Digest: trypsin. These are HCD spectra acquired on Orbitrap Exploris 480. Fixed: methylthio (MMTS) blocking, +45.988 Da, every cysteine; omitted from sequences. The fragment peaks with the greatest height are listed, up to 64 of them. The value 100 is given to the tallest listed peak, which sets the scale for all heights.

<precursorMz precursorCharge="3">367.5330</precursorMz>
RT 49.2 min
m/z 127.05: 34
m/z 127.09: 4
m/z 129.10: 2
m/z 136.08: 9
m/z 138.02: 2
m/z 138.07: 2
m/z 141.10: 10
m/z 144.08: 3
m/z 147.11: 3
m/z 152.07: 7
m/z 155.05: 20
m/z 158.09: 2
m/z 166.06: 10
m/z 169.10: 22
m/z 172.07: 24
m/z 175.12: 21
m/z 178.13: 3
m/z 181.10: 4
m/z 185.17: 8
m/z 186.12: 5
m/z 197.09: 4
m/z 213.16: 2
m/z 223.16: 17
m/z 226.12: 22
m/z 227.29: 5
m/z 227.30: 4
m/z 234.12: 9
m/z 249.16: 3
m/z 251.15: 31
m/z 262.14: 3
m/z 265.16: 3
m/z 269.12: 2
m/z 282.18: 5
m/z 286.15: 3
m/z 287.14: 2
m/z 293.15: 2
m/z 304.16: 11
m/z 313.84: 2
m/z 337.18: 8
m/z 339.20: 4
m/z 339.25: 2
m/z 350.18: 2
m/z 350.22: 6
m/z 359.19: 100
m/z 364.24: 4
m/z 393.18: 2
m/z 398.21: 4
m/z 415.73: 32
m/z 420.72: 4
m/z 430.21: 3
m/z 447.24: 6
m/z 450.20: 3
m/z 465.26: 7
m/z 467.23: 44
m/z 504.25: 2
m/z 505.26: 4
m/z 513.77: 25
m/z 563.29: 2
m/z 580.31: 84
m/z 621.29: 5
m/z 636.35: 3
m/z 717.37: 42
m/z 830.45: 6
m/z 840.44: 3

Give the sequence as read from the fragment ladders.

Precursor neutral mass is 1099.577 Da (m/z 367.5330, charge state 3+).

y ladder, read from the C-terminal end, beginning with water plus a proton (19.018):
y1 175.12: +156.10 = R
y2 304.16: +129.04 = E
y3 467.23: +163.07 = Y
y4 580.31: +113.08 = L/I
y5 717.37: +137.06 = H
y6 830.45: +113.08 = L/I
Last y ion to MH+: 270.13 = maybe N + R; order not shown

What the steps support is [270.13]LHLYER; they leave the rest open. Any L could be I.

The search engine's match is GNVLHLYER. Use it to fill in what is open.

GNV accounts for the 270.13 gap (calc. 270.133).
Its calculated mass is 1099.577 Da, and the precursor gives 1099.577.

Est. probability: 99%
Annotated peaks:
136.08	immonium Y
144.08	a2
155.05	b2-NH3
158.09	y1-NH3
172.07	b2
175.12	y1
185.17	internal VL-CO
213.16	internal VL
223.16	internal LH-CO
251.15	internal LH
286.15	y2-H2O
287.14	y2-NH3
304.16	y2
350.18	y5-H2O++
350.22	internal VLH
359.19	y5++
364.24	internal LHL
415.73	y6++
450.20	y3-NH3
465.26	y7++
467.23	y3
504.25	b5-NH3
513.77	y8-NH3++
563.29	y4-NH3
580.31	y4
717.37	y5
830.45	y6